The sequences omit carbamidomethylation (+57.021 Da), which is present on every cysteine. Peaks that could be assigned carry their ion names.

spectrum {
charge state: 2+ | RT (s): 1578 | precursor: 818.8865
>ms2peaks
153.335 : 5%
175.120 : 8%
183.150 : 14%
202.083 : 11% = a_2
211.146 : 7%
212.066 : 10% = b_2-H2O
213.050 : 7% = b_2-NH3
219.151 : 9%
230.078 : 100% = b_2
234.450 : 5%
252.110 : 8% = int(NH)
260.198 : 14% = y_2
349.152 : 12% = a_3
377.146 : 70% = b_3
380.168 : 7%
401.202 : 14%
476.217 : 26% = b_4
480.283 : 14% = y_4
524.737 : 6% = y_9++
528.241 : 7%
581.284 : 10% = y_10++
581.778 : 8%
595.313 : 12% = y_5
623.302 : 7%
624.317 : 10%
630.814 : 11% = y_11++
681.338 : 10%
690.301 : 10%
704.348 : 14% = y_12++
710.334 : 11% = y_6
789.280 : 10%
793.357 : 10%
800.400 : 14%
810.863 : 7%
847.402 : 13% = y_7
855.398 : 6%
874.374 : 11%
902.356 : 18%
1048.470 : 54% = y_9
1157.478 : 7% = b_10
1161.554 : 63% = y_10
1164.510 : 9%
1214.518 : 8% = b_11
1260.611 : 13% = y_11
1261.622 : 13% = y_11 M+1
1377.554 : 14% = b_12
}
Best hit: DNFVLSNHDDGYIK
Confidence: 99%
Formula: C72H105N19O25; Theoretical neutral mass: 1635.7529 Da; Mass error: +3.4 ppm; Share of listed intensity explained: 71%; Bond coverage: 10 of 13; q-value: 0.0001; Neutral mass: 1635.758 Da

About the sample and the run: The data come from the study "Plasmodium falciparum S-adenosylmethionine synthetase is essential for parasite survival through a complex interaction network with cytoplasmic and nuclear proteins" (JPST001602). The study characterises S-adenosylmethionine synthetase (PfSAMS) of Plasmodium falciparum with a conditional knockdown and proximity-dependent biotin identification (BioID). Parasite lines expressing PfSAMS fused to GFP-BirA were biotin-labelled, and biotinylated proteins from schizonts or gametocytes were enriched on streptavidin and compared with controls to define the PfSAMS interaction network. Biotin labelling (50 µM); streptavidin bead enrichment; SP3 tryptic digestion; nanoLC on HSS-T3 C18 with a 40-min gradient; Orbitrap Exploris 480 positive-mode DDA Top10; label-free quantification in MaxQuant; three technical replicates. Recorded for this sample: organism: Plasmodium falciparum; strain: NF54; extract: streptavidin pull-down of biotinylated proteins; method: nanoLC-MS/MS Orbitrap Exploris 480 DDA positive mode. The digesting enzyme was trypsin. MS2 fragmentation method: HCD.